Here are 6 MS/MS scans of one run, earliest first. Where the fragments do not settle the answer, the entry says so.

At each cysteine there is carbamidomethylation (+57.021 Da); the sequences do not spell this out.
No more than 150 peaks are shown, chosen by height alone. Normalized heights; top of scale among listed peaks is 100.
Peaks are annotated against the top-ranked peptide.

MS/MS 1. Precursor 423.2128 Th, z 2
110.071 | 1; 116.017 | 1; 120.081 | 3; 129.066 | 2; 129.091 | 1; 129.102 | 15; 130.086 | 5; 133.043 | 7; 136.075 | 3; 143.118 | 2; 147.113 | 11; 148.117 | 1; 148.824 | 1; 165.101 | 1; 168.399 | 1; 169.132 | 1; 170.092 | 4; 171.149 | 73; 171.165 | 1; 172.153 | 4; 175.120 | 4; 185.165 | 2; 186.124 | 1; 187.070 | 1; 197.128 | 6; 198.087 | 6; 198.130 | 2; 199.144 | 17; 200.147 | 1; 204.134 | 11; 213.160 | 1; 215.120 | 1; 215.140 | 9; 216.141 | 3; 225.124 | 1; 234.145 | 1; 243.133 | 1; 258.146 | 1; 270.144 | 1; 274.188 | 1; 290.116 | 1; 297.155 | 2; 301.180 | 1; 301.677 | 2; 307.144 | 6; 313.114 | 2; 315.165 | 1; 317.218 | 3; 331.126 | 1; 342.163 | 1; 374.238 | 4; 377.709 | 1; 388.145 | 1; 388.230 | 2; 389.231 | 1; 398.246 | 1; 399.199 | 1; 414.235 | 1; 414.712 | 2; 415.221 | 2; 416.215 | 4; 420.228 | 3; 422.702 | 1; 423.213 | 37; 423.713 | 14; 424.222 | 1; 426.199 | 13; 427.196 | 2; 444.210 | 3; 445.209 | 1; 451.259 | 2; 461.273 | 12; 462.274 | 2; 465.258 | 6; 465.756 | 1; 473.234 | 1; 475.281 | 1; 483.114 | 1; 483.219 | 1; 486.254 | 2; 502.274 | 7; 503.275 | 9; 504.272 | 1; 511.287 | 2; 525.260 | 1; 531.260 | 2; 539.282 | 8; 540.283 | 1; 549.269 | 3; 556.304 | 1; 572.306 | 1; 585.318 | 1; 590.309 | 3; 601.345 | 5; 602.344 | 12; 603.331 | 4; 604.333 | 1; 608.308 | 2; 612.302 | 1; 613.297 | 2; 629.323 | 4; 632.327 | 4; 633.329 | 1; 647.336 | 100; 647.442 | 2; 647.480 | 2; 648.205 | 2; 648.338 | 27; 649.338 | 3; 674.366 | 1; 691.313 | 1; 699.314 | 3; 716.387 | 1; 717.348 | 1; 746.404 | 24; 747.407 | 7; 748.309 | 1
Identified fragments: 423.21 [prec(2+)] | 129.10 [y1-H2O] | 423.71 [prec(2+) isotope] | 426.20 [b4] | 147.11 [y1] | 539.28 [b5] | 133.04 [imm C(cam)] | 198.09 [b2-H2O] | 307.14 [y2] | 130.09 [y1-NH3] | 420.23 [y3] | 699.31 [b6] | 511.29 [a5] | 531.26 [y4] | 613.30 [y5-NH3] | 297.16 [b3-H2O] | 540.28 [b5 isotope] | 315.17 [b3] | 148.12 [y1 isotope] | 290.12 [y2-NH3]
Candidates: {"QSVE(-18.01)LCK": "20%", "QS(-18.01)VELCK": "20%", "other": "60%"}
The peaks do not settle the modification site.

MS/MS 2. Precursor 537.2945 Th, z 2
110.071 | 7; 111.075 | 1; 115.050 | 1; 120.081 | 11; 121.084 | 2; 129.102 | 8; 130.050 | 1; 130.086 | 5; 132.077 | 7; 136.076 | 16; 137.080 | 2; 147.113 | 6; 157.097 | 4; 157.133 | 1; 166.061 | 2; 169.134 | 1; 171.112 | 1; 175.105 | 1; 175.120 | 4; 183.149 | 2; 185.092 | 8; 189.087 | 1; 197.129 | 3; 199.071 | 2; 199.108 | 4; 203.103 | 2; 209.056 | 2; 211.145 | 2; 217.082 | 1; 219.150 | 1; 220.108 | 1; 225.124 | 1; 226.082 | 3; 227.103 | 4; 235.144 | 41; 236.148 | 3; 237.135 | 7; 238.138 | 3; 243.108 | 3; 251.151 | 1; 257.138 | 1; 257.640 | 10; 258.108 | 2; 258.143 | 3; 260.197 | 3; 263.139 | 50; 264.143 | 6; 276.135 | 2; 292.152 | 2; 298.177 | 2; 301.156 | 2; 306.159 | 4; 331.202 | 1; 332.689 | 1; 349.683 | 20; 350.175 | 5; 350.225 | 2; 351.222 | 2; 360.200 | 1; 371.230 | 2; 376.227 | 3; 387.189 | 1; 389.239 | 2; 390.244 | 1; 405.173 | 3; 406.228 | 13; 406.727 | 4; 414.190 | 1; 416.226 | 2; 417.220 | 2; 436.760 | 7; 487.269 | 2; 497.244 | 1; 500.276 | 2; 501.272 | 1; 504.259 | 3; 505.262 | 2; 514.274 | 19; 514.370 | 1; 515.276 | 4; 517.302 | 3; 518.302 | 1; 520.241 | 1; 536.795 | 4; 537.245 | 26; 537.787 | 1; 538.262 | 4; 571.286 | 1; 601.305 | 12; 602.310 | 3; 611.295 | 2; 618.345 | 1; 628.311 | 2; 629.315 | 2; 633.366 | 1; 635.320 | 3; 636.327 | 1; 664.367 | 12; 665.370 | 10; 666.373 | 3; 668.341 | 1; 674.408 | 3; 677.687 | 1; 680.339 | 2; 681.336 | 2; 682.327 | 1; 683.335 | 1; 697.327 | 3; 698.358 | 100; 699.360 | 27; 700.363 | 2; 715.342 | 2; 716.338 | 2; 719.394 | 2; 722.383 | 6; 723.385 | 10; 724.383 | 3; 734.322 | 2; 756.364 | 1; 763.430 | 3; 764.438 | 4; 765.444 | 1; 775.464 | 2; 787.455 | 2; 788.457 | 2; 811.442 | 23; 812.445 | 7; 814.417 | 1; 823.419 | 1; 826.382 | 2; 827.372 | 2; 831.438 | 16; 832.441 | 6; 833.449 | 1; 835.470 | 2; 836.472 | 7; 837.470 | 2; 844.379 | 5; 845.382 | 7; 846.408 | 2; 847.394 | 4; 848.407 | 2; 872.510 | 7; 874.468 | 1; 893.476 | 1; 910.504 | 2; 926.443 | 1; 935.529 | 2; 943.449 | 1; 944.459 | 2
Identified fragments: 698.36 [y7] | 263.14 [b2] | 235.14 [a2] | 699.36 [y7 isotope] | 811.44 [y8] | 349.68 [y7(2+)] | 514.27 [y5] | 136.08 [imm Y] | 406.23 [y8(2+)] | 601.31 [y6] | 257.64 [y5(2+)] | 185.09 [int. PS] | 812.45 [y8 isotope] | 264.14 [b2 isotope] | 515.28 [y5 isotope] | 175.12 [y1] | 406.73 [y8(2+) isotope] | 157.10 [int. PS-CO] | 236.15 [a2 isotope] | 376.23 [b3] | 243.11 [int. GQG] | 602.31 [y6 isotope] | 258.14 [y5(2+) isotope] | 183.15 [int. LP-CO] | 681.34 [y7-NH3] | 301.16 [y6(2+)] | 700.36 [y7 2nd isotope] | 298.18 [int. LPS] | 211.15 [int. LP] | 910.50 [y9] | 137.08 [imm Y isotope] | 417.22 [y4] | 292.15 [y6-H2O(2+)] | 497.24 [y5-NH3] | 893.48 [y9-NH3] | 360.20 [y3]
Candidates: {"YVLPSPGQGR": "99%"}
Protein: Xin actin-binding repeat-containing protein 1 (Xirp1, O70373)

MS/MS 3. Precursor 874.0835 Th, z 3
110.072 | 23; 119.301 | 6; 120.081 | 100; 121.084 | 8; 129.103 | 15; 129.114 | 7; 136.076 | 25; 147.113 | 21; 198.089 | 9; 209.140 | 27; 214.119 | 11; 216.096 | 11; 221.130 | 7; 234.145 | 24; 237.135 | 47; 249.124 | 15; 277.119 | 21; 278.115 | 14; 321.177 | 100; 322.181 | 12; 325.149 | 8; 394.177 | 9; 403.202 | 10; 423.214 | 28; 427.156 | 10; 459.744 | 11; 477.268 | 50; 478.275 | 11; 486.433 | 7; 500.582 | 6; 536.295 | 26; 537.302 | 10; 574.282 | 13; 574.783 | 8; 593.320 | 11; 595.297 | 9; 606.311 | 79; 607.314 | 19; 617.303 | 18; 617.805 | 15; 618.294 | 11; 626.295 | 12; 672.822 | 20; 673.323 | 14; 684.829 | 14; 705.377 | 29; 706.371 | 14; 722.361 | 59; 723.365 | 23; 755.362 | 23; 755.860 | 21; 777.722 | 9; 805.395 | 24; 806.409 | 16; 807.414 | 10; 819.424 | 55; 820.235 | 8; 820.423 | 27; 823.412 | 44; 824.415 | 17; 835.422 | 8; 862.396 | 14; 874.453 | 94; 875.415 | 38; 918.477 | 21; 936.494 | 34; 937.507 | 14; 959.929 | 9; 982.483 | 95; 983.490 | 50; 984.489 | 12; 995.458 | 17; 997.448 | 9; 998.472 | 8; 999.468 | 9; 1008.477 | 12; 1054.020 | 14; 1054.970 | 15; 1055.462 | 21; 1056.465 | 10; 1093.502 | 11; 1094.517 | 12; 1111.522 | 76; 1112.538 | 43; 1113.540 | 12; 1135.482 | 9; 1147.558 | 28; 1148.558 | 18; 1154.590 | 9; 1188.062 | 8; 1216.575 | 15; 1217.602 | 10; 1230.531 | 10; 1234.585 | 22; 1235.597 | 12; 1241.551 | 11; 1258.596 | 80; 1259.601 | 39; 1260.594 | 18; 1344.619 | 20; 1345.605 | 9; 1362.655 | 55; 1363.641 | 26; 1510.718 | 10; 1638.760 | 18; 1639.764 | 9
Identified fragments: 120.08 [imm F] | 321.18 [y3] | 982.48 [y9] | 1258.60 [y11] | 606.31 [y6] | 1111.52 [y10] | 722.36 [b6] | 819.42 [y8] | 1362.66 [b13] | 983.49 [y9 isotope] | 477.27 [y5] | 237.14 [b2] | 823.41 [b7] | 1259.60 [y11 isotope] | 936.49 [b8] | 705.38 [y7] | 423.21 [b3] | 1147.56 [b11] | 820.42 [y8 isotope] | 209.14 [a2] | 536.30 [b4] | 136.08 [imm Y] | 805.40 [b7-H2O] | 234.15 [y2] | 110.07 [imm H] | 723.37 [b6 isotope] | 755.36 [b14(2+)] | 1234.59 [b12] | 277.12 [int. FE] | 918.48 [b8-H2O] | 147.11 [y1] | 755.86 [b14(2+) isotope] | 1344.62 [b13-H2O] | 672.82 [b13-H2O(2+)] | 607.31 [y6 isotope] | 1148.56 [b11 isotope] | 1260.59 [y11 2nd isotope] | 1638.76 [b15] | 824.42 [b7 isotope] | 129.10 [y1-H2O] | 1216.58 [b12-H2O] | 249.12 [int. FE-CO] | 278.12 [int. YN] | 684.83 [y12-H2O(2+)] | 673.32 [b13-H2O(2+) isotope] | 574.28 [b11(2+)] | 984.49 [y9 2nd isotope] | 1235.60 [b12 isotope] | 322.18 [y3 isotope] | 593.32 [b5] | 214.12 [int. NV] | 478.28 [y5 isotope] | 459.74 [b8-H2O(2+)] | 216.10 [int. SQ] | 403.20 [b7-H2O(2+)] | 537.30 [b4 isotope] | 999.47 [b18-NH3(2+)] | 198.09 [int. SQ-H2O] | 1345.61 [b13-NH3] | 1639.76 [b15 isotope] | 121.08 [imm F isotope] | 574.78 [b11(2+) isotope] | 325.15 [int. IN(-17.03)GG]
Candidates: {"HVWLGETIN(-17.03)GGSQFEYNVEGVSSK": "70%", "other": "30%"}

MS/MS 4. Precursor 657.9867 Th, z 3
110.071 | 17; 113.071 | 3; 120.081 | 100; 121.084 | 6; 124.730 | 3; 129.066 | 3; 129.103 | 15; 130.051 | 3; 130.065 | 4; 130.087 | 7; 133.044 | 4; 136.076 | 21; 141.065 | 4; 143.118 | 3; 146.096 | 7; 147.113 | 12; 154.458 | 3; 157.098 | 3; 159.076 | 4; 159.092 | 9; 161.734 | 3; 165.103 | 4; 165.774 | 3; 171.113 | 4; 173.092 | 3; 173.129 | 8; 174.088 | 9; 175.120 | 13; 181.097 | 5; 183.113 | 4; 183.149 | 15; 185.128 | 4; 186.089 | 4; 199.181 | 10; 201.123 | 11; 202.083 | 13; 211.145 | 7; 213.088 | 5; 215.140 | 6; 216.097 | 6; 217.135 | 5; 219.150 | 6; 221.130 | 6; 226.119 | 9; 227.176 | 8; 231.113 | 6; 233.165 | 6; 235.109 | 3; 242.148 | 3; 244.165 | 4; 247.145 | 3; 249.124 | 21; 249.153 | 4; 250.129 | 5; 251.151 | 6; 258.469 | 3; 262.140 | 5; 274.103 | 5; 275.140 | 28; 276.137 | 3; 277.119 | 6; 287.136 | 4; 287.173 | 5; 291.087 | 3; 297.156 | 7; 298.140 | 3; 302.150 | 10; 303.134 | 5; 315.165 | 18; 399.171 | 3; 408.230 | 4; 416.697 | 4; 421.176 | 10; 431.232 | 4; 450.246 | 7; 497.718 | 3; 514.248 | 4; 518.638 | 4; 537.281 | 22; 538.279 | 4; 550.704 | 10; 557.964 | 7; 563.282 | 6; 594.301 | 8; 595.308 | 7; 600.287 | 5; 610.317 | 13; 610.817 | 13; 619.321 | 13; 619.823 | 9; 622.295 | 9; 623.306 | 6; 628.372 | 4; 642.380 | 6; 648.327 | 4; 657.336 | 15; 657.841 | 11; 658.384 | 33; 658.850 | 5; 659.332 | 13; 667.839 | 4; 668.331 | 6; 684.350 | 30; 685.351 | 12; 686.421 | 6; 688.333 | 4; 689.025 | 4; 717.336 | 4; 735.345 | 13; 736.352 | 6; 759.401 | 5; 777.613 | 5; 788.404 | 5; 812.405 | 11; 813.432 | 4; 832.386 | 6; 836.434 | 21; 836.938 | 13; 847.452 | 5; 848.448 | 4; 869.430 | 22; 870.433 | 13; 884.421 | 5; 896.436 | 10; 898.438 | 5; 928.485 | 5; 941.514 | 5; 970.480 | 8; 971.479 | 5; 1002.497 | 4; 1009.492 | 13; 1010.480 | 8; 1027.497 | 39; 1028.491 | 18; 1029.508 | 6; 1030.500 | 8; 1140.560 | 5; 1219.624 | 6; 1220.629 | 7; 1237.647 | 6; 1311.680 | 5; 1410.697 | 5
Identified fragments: 120.08 [imm F] | 1027.50 [y9] | 684.35 [y5] | 869.43 [y7] | 537.28 [y4] | 249.12 [int. FT] | 315.17 [b3] | 183.15 [int. PL-CO] | 175.12 [y1] | 619.32 [y11(2+)] | 1009.49 [y9-H2O] | 870.43 [y7 isotope] | 735.35 [b7] | 610.32 [y11-H2O(2+)] | 202.08 [b2] | 610.82 [y11-H2O(2+) isotope] | 685.35 [y5 isotope] | 201.12 [int. SL] | 812.41 [y6] | 421.18 [int. FTGD] | 174.09 [a2] | 619.82 [y11(2+) isotope] | 173.13 [int. SL-CO] | 1010.48 [y9-NH3] | 970.48 [y8] | 297.16 [b3-H2O] | 1220.63 [y11-NH3] | 450.25 [y3] | 211.15 [int. PL] | 1237.65 [y11] | 1219.62 [y11-H2O] | 736.35 [b7 isotope] | 221.13 [int. FT-CO] | 668.33 [y12-NH3(2+)] | 832.39 [b8] | 563.28 [b5] | 121.08 [imm F isotope] | 216.10 [int. GTG] | 231.11 [int. FT-H2O] | 250.13 [int. FT isotope] | 213.09 [int. DP] | 274.10 [int. TGD] | 287.17 [a3] | 971.48 [y8 isotope] | 667.84 [y12-H2O(2+)] | 717.34 [b7-H2O] | 287.14 [int. TGQ] | 183.11 [int. SL-H2O] | 1002.50 [b10] | 538.28 [y4 isotope] | 171.11 [int. LG] | 159.08 [int. TG] | 186.09 [int. GQ] | 141.07 [int. TG-H2O] | 514.25 [y9(2+)] | 298.14 [b3-NH3] | 276.14 [int. QF] | 235.11 [int. FS] | 143.12 [int. LG-CO]
Candidates: {"NSLFTGDPLGTGQFSFQR": "90%"}
Protein: Sec1 family domain-containing protein 1 (Scfd1, Q8BRF7)

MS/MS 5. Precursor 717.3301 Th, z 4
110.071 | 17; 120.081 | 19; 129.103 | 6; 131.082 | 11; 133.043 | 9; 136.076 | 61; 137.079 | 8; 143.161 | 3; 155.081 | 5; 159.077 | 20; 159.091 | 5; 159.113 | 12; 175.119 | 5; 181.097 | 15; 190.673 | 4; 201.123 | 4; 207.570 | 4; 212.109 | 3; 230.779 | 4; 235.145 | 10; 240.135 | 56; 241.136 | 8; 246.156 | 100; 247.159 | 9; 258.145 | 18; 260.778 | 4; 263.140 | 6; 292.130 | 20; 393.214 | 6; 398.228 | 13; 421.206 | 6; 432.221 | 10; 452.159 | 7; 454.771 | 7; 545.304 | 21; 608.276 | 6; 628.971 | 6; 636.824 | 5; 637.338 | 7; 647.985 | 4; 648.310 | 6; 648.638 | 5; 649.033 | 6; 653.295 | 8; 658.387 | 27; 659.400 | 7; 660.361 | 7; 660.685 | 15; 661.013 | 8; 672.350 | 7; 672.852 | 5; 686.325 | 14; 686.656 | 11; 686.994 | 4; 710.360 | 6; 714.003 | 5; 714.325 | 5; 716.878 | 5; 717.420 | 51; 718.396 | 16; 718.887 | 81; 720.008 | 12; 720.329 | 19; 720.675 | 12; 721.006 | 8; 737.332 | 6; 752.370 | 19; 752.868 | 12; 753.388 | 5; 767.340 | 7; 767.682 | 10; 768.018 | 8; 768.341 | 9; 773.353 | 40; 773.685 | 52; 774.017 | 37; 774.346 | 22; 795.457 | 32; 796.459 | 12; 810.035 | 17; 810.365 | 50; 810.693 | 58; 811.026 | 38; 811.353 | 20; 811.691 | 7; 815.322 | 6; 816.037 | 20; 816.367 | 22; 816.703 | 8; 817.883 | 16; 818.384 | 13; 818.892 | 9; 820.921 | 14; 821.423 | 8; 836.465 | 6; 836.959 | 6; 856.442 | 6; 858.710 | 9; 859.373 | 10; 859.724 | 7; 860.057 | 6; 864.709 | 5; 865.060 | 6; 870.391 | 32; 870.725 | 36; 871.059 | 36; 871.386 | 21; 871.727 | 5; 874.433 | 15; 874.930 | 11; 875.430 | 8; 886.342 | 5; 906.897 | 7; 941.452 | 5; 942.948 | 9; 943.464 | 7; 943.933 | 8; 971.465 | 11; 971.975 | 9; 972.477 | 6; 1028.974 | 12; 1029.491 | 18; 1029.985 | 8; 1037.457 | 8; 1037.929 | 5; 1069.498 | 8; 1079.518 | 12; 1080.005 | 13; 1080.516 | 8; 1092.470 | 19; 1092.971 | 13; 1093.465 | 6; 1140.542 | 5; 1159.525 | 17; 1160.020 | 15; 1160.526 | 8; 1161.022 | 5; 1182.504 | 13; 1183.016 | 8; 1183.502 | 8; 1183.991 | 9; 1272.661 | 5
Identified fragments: 246.16 [y2] | 136.08 [imm Y] | 240.14 [b3-H2O] | 773.69 [y20(3+) isotope] | 773.35 [y20(3+)] | 774.02 [y20(3+) 2nd isotope] | 871.06 [y22(3+) 2nd isotope] | 870.73 [y22(3+) isotope] | 870.39 [y22(3+)] | 795.46 [y7] | 658.39 [y6] | 816.37 [y21(3+) isotope] | 774.35 [y20(3+) 3rd isotope] | 545.30 [y5] | 871.39 [y22(3+) 3rd isotope] | 159.08 [b2] | 292.13 [int. YQ] | 816.04 [y21(3+)] | 752.37 [y13(2+)] | 120.08 [imm F] | 258.15 [b3] | 1159.53 [y20(2+)] | 110.07 [imm H] | 817.88 [y14(2+)] | 1160.02 [y20(2+) isotope] | 181.10 [y3(2+)] | 874.43 [y15(2+)] | 686.33 [y18(3+)] | 398.23 [y7(2+)] | 818.38 [y14(2+) isotope] | 720.01 [y19(3+)] | 1028.97 [y18(2+)] | 796.46 [y7 isotope] | 752.87 [y13(2+) isotope] | 1079.52 [y19(2+)] | 874.93 [y15(2+) isotope] | 131.08 [a2] | 971.47 [y17(2+)] | 686.66 [y18(3+) isotope] | 235.15 [int. VY-CO] | 432.22 [y4] | 942.95 [y16(2+)] | 971.98 [y17(2+) isotope] | 133.04 [imm C(cam)] | 247.16 [y2 isotope] | 818.89 [y14(2+) 2nd isotope] | 137.08 [imm Y isotope] | 875.43 [y15(2+) 2nd isotope] | 1160.53 [y20(2+) 2nd isotope] | 816.70 [y21(3+) 2nd isotope] | 241.14 [b3-H2O isotope] | 672.35 [y12(2+)] | 454.77 [y8(2+)] | 452.16 [int. YQC] | 393.21 [a4] | 628.97 [y16(3+)] | 263.14 [int. VY] | 421.21 [b4] | 972.48 [y17(2+) 2nd isotope] | 672.85 [y12(2+) isotope] | 1161.02 [y20(2+) 3rd isotope] | 175.12 [y1] | 1272.66 [y11] | 636.82 [y11(2+)] | 686.99 [y18(3+) 2nd isotope] | 647.99 [y17(3+)]
Candidates: {"ASVYQCTN(+0.98)GHLMCAGCFIHLLADAR": "98%"}
Protein: Zinc finger TRAF-type-containing protein 1 (Zftraf1, P0DW87)

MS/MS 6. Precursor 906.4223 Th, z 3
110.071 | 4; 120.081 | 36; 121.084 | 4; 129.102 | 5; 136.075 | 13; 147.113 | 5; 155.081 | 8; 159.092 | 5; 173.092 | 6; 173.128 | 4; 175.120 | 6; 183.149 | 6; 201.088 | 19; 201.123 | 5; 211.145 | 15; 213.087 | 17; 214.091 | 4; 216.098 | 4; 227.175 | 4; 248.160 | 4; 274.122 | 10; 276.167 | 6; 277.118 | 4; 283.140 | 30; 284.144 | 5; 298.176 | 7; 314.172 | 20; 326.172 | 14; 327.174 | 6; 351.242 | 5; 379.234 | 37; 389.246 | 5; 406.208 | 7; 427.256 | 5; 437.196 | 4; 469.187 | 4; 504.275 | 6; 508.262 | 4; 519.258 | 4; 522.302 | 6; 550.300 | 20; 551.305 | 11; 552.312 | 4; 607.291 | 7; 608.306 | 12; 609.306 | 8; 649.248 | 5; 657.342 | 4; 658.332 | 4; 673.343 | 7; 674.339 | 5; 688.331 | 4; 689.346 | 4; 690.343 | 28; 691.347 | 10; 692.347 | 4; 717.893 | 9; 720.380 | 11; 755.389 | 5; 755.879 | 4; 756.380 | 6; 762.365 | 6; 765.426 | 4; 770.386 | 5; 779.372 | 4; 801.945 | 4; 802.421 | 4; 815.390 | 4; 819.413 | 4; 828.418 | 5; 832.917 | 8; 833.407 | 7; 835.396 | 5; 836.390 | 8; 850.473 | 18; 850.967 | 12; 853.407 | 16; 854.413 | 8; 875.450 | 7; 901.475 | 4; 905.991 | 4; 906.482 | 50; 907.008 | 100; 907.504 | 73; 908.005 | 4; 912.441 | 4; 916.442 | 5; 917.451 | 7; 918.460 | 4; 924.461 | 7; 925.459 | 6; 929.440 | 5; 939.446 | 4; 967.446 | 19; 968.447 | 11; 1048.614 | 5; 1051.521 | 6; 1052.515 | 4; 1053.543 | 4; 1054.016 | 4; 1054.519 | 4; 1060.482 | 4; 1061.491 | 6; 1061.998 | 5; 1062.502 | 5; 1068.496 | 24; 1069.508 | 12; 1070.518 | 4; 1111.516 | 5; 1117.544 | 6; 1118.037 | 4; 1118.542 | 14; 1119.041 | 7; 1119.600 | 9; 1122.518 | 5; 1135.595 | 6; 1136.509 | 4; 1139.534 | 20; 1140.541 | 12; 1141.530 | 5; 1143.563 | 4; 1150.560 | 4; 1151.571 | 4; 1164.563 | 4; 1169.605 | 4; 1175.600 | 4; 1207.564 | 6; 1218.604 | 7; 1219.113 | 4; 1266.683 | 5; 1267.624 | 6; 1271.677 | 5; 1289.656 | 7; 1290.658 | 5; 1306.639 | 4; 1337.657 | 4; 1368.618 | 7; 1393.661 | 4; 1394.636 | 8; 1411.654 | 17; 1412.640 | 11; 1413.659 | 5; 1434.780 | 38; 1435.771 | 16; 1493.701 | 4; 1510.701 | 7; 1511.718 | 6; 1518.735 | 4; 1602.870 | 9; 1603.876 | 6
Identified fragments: 120.08 [imm F] | 690.34 [y6] | 1068.50 [y9] | 1139.53 [y10] | 314.17 [b3] | 967.45 [y8] | 201.09 [b2] | 1411.65 [y13] | 853.41 [y7] | 136.08 [imm Y] | 1140.54 [y10 isotope] | 1069.51 [y9 isotope] | 968.45 [y8 isotope] | 691.35 [y6 isotope] | 836.39 [y7-NH3] | 1394.64 [y13-NH3] | 854.41 [y7 isotope] | 1510.70 [y14] | 173.09 [a2] | 504.28 [y4] | 1207.56 [b10] | 175.12 [y1] | 276.17 [y2] | 427.26 [b4] | 159.09 [imm W] | 1122.52 [y10-NH3] | 929.44 [b8] | 389.25 [y3] | 835.40 [y7-H2O] | 1493.70 [y14-NH3] | 1060.48 [b9] | 121.08 [imm F isotope] | 1070.52 [y9 2nd isotope] | 692.35 [y6 2nd isotope]
Candidates: {"AEILSNWN(+0.98)MFVGSQATNYGEDLTR": "55%", "AEILSN(+0.98)WNMFVGSQATNYGEDLTR": "40%"}
The peaks do not settle the modification site.
Protein: Reticulocalbin-3 (Rcn3, Q8BH97)

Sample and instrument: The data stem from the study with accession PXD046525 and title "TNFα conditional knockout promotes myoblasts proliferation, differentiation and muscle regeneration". Sample species: Mus musculus. Experimental condition: material: primary myoblasts; genotype: floxed control (Tnf flox); time: 2 days differentiation; extract: nuclear protein fraction. Proteins were cut into peptides with trypsin. Tandem mass spectra were obtained on Orbitrap Exploris 480 by means of HCD fragmentation.